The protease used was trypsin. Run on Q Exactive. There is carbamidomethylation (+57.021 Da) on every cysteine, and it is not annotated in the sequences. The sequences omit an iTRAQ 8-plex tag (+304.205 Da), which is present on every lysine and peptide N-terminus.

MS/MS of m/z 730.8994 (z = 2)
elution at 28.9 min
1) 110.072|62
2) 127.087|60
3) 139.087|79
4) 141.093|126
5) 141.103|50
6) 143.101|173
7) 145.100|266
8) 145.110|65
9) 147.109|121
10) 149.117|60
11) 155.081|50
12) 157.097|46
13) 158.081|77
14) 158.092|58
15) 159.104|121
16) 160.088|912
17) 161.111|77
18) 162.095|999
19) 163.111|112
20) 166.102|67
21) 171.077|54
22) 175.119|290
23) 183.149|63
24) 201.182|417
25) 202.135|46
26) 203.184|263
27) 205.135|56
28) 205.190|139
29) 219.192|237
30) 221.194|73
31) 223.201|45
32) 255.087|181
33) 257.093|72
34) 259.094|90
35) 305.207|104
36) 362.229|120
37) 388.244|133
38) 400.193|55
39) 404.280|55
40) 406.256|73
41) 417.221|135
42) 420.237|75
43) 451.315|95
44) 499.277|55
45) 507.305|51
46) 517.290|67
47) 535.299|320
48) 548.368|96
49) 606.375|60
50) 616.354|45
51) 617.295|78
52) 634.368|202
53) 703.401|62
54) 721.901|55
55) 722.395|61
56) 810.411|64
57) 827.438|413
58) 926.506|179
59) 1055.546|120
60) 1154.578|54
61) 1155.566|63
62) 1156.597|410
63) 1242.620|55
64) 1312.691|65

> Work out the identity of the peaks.
  175.119 y1
  417.221 y3
  617.295 y5
  827.438 y7
  926.506 y8
  1055.546 y9
  406.256 b1
  535.299 b2
  634.368 b3
  158.092 y1-NH3
  400.193 y3-NH3
  810.411 y7-NH3
  517.290 b2-H2O
  616.354 b3-H2O
  507.305 a2
  606.375 a3
  721.901 precursor-H2O^2
  722.395 precursor-NH3^2

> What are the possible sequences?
{"TEVPLAENQR": "very high"}

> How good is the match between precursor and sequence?
Error -6.5 ppm vs. calculated m/z 730.9042.